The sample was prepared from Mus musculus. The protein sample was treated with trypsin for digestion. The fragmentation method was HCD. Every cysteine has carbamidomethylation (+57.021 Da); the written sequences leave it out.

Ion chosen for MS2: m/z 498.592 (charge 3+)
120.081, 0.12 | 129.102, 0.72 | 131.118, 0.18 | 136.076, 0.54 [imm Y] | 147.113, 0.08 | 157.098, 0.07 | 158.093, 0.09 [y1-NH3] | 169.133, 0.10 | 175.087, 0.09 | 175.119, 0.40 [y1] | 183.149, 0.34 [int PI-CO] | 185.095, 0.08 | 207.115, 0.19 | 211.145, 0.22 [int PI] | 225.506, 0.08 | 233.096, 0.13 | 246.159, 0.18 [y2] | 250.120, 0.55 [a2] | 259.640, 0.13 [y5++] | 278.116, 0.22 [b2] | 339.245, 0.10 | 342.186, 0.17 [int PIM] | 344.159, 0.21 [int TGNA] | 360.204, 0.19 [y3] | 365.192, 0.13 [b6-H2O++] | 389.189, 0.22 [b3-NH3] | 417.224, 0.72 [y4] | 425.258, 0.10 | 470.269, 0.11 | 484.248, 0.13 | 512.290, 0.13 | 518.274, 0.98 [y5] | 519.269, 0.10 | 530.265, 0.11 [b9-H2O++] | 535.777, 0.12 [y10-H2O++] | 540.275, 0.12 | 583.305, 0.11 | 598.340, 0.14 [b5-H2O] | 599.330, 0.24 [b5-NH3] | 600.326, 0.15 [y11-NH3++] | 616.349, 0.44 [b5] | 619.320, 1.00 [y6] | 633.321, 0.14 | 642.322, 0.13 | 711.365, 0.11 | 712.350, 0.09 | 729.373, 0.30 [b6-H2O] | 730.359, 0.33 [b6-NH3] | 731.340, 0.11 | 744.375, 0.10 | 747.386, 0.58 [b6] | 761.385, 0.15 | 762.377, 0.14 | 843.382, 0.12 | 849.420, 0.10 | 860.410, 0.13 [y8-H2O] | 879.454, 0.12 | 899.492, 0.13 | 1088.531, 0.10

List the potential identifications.
NYKPIMQTTGNAR
Posterior probability: 99%

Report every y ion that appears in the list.
y1, y2, y3, y4, y5 and y6.

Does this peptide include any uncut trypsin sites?
None.